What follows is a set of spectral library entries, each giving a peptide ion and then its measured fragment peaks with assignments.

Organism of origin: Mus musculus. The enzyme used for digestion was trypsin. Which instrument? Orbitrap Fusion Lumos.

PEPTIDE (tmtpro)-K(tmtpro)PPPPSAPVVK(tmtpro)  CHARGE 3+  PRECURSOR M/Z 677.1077
110.072 6
167.119 8 internal PP-CO
169.134 17 internal PV-CO
173.151 5
195.114 12 internal PP
197.130 12 internal PV
230.172 36
233.181 6
238.121 6
264.171 6
305.216 35 whole tag
325.190 6
335.175 6
353.183 15 internal PPSA
355.268 14
369.264 40 b1++
388.289 24
417.792 36 b2++
419.243 7
420.242 7
422.243 6
432.227 7
450.237 9 internal PPPSA
451.322 65 y1
452.320 44
476.254 8 internal PPPPS
500.847 26
519.296 11
529.279 5
547.294 11 internal PPPPSA
549.851 41 y8++
550.393 45 y2
581.395 17
582.406 23
583.402 24
591.389 7
598.378 15 y9++
606.889 9 b6++
642.905 6
646.902 15 y10++
649.460 14 y3
679.453 7
709.526 28 a1
737.520 100 b1
737.679 6
743.411 6
746.513 68 y4
817.546 15 y5
842.475 5
904.578 11 y6
936.532 6
937.593 6
944.576 9
1001.633 24 y7
1041.633 8
1098.688 31 y8
1137.670 11
1139.692 8
1195.750 11 y9
1197.713 10
1198.687 11
1199.682 13
1292.808 13 y10
1293.789 6
Confidence: 99%

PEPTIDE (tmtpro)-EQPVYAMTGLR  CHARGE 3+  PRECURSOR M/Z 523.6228
101.071 12 immonium Q
102.056 6 immonium E
104.053 21 immonium M
110.072 4
116.072 5
120.082 8
136.076 77 immonium Y
143.119 9 internal GL-CO
144.066 7
158.092 7 y1-NH3
169.134 25
171.113 4 internal GL
175.119 22 y1
189.088 8
193.098 7
199.073 10
207.114 7 internal YA-CO
213.087 5
230.172 8
232.142 3
235.110 6 internal YA
256.093 18
271.179 4 y2-NH3
274.105 5
281.663 4
302.157 4
305.216 12 whole tag
328.200 6 y3-NH3
330.186 4
345.225 6 y3
406.264 4 a1
420.243 8
429.249 4 y4-NH3
432.256 17
433.268 4
434.259 51 b1
446.274 10 y4
451.281 16
505.331 4
534.324 15 a2
535.296 9
544.296 4
547.288 13
561.297 4
562.318 100 b2
577.315 13 y5
592.296 4
603.304 5
604.309 6
621.319 7
648.347 18 y6
659.369 5 b3
660.369 25
691.371 4
695.371 4
704.356 7
705.361 11
722.372 8
723.369 10
758.443 7 b4
773.454 4
811.416 37 y7
830.479 11
911.452 5
Confidence: 99%

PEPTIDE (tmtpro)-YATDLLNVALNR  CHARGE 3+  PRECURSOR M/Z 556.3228
103.660 6
107.717 5
110.072 13
120.081 71
136.076 8 immonium Y
141.991 5
175.120 17 y1
186.125 9
228.133 6
230.171 10
272.137 6 y2-NH3
285.159 6 internal NVA
305.219 9 whole tag
344.814 6
402.247 9 y3
418.303 12
451.323 15
468.281 24 b1
473.285 39 y4
519.346 18
531.385 10
539.318 15 b2
572.355 15 y5
622.351 6 b3-H2O
633.433 7
644.470 17
686.401 36 y6
747.479 7
748.463 12
749.466 24
755.392 100 b4
785.326 5
799.485 11 y7
822.530 5
831.495 6
832.507 12
840.496 6
850.516 9
851.537 11
868.481 22 b5
Confidence: 99%

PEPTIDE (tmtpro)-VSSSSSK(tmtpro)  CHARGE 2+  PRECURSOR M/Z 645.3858
168.896 8
230.172 68
261.156 8
305.216 33 whole tag
322.409 9
323.227 11
376.291 30 a1
379.496 9
388.292 20
404.283 51 b1
451.323 53 y1
491.319 19 b2
508.341 11
527.263 9
538.354 17 y2
548.376 29
578.346 15 b3
625.386 10 y3
637.395 8
665.380 14 b4
724.430 10
752.410 18 b5
799.455 16 y5
857.455 13
886.483 42 y6
985.549 16
1060.585 16
1117.635 14
1128.621 31
1133.639 67
1134.644 100
1170.504 9
Confidence: 99%

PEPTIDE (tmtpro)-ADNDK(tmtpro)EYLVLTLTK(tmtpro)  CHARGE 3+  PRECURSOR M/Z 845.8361
110.072 31
120.081 22
136.076 72 immonium Y
173.150 15
175.120 21
230.171 100
233.181 16
305.216 58 whole tag
376.253 23 b1
381.179 16
388.290 23
390.306 8
399.738 12
418.301 44
451.322 75 y1
468.283 10
491.283 29 b2
552.367 82 y2
564.408 12
595.307 13
641.352 34 b6++
665.459 39 y3
669.430 9
696.398 9
708.890 23
720.341 33 b4
721.355 12
722.882 62 b7++
756.402 9
765.435 23
765.927 20
766.507 47 y4
767.350 13
774.909 12
779.427 64 b8++
779.931 74 b8++ M+1
798.471 55
799.460 13
828.958 46 b9++
879.583 41 y5
886.003 13
927.019 11 b11-H2O++
961.532 18
978.657 12 y6
995.508 15
997.527 12
1067.566 10
1125.569 15
1127.584 17
1128.563 14
1182.189 10
1190.672 13
1191.196 21
1262.651 17
1289.635 13
1376.682 12
1402.731 14
1403.746 16
1404.732 10
1501.813 16
1534.811 9
1535.771 21
1536.788 30
1558.816 11
Confidence: 99%

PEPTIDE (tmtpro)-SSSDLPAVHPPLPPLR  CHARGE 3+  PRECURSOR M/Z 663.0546
110.072 100 immonium H
119.680 4
120.081 10
136.076 9
141.103 6 internal PA-CO
169.098 10 internal PA
175.120 9 y1
183.151 6 internal LP-CO
211.145 5 internal LP
230.171 15
235.121 6 internal HP
241.660 5 y4++
268.170 4
298.380 4
305.215 11 whole tag
308.199 9 internal PPL
368.231 4 y3-NH3
376.252 6
385.259 5 y3
388.292 5
395.255 16 y7++
406.323 4
418.301 5
422.280 12
425.266 4
446.244 4
451.321 13
465.287 17 y4-NH3
482.312 31 y4
484.662 4
544.340 7
563.316 3
595.395 5 y5
609.360 5
633.403 9
680.340 5
681.341 83 b4
692.450 47 y6
729.473 8
739.425 4
772.471 9 y7-NH3
773.493 4
789.502 96 y7
794.424 67 b5
891.473 8 b6
926.559 14 y8
934.530 7
962.511 34 b7
963.532 8
1033.597 7 a8
1061.599 13 b8
1169.637 10
1193.732 12 y11
Confidence: 90%